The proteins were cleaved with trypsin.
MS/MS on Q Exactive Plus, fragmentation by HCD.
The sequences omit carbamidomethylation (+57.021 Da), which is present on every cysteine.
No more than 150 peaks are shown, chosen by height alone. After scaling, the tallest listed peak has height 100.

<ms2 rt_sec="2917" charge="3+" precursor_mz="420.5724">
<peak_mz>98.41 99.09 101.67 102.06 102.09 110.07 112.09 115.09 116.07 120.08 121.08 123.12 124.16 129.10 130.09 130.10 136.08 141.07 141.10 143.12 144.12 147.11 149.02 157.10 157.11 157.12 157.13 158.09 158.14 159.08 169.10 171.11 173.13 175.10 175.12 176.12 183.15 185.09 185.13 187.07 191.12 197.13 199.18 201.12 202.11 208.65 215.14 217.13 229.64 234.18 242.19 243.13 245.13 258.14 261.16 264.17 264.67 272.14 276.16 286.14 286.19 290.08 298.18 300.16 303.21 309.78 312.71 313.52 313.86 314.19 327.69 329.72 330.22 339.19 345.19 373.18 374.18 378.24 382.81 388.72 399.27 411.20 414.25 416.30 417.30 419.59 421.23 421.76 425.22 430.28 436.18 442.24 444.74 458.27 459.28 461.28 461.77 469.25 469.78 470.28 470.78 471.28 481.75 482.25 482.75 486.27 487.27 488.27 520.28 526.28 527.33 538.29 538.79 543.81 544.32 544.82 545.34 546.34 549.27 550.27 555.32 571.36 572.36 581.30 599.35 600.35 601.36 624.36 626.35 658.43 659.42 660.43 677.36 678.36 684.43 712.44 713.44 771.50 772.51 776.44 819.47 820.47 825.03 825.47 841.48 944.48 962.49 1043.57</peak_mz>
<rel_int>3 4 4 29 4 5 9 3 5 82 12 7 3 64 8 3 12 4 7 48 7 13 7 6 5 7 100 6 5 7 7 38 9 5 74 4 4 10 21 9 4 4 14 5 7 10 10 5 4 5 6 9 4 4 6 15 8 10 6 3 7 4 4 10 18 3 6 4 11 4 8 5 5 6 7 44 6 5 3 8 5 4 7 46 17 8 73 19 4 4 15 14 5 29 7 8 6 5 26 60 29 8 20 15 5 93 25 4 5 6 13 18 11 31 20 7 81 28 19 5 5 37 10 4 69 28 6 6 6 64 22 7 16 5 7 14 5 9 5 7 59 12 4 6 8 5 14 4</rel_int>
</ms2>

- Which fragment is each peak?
  147.11 y1+, 276.16 y2+, 436.18 y3+, 549.27 y4+, 677.36 y5+, 339.19 y5++, 776.44 y6+, 388.72 y6++, 962.49 y8+, 481.75 y8++, 538.29 y9++, 185.13 b2+, 129.10 y1-H2O+, 130.09 y1-NH3+, 258.14 y2-H2O+, 944.48 y8-H2O+, 157.13 a2+, 102.06 imm(E), 130.10 y1-H2O+ isotope, 158.14 a2+ isotope, 482.25 y8++ isotope, 538.79 y9++ isotope, 550.27 y4+ isotope

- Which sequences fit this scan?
  #1 AILGEVKLCEK, probability 99%

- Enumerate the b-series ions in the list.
  b2.